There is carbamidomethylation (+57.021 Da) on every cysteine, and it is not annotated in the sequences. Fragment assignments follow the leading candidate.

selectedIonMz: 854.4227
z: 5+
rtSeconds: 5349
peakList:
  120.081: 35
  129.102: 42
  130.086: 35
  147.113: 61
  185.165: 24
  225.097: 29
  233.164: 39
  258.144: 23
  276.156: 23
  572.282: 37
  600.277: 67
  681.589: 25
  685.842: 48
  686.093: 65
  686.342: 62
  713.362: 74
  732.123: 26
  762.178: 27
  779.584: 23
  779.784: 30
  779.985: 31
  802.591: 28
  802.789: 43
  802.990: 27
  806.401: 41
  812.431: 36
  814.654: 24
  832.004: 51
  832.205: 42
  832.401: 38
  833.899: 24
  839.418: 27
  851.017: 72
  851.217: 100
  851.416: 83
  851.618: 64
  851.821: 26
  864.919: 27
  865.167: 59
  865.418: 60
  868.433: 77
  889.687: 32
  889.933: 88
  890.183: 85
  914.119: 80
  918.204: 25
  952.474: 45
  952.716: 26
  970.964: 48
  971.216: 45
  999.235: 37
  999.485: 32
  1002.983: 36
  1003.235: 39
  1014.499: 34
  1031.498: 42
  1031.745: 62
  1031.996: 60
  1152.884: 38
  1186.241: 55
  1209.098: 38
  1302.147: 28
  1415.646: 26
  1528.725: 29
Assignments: 851.217 precursor-NH3^5 iso1; 851.416 precursor-NH3^5 iso2; 914.119 y24+++; 868.433 y23+++; 713.362 b6; 851.017 precursor-NH3^5; 600.277 b5; 851.618 precursor-NH3^5 iso3; 147.113 y1; 129.102 y1-H2O; 806.401 y21+++; 233.164 a2; 1152.884 y31+++; 1209.098 y21++; 572.282 a5; 812.431 b7; 120.081 F immonium; 130.086 y1-NH3; 1528.725 b14; 1302.147 y23++; 839.418 y22+++; 1415.646 b13; 276.156 y2; 258.144 y2-H2O
Candidates, best first: {"IFDSHIVSDNTDALHSVSGFCSSNSAYTRRVIVNEIEK": "very likely, 90%"}
Mods: only the fixed ones
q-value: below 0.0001
Source protein: Conserved oligomeric Golgi complex subunit 6 (LOC113493469, A0A7E5VG51)
Residues: 16-53
Precursor neutral mass: 4267.077 Da

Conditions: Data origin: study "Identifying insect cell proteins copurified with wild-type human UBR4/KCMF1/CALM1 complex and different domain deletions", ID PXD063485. Source species: Trichoplusia ni. Experimental condition: strain: High Five cells; material: purified recombinant human UBR4/KCMF1/CALM1 complex with copurified insect proteins; extract: HisTrap affinity and size-exclusion purification. Proteolysis was carried out with trypsin. These are HCD spectra acquired on Orbitrap Exploris 480.